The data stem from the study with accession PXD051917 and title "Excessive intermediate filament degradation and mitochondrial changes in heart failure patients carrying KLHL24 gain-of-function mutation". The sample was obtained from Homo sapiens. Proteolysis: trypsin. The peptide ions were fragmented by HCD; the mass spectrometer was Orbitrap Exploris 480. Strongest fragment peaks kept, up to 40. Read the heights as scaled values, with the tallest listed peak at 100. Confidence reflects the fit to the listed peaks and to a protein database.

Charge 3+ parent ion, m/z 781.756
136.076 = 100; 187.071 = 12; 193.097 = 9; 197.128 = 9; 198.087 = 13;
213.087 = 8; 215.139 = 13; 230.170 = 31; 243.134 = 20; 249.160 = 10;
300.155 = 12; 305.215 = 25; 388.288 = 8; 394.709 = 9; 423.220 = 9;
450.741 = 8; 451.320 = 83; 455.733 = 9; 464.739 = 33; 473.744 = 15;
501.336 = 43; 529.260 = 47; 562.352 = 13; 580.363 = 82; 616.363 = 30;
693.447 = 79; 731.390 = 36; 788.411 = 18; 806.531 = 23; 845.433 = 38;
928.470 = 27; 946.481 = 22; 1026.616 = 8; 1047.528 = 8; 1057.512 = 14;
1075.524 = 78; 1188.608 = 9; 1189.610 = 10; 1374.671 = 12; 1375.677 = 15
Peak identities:
136.076  imm(Y)
187.071  internal EG
215.139  internal EI-28
243.134  internal EI
300.155  internal IEG
305.215  cleaved tag
451.320  y1
501.336  b2
562.352  y2-18
580.363  y2
616.363  b3
693.447  y3
731.390  b4
788.411  b5
806.531  y4
845.433  b6
928.470  b7-18
946.481  b7
1026.616  y6
1047.528  a8
1057.512  b8-18
1075.524  b8
1188.608  b9
1189.610  b9 iso1
1374.671  b11
1375.677  b11 iso1
Top hit: (tmtpro)-PVDDGGTEIEGYILEK(tmtpro) (very high, 99%)
Modifications: a TMTpro tag on the N-terminus and a TMTpro tag on K16
Chemical formula: C92[13C]14H169N19[15N]4O35
Calculated mass: 2342.2503 Da
Bond coverage: 14 of 15
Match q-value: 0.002
Taxon: Homo sapiens
Neutral mass: 2342.246 Da
Residues the ladder does not order: P1-V2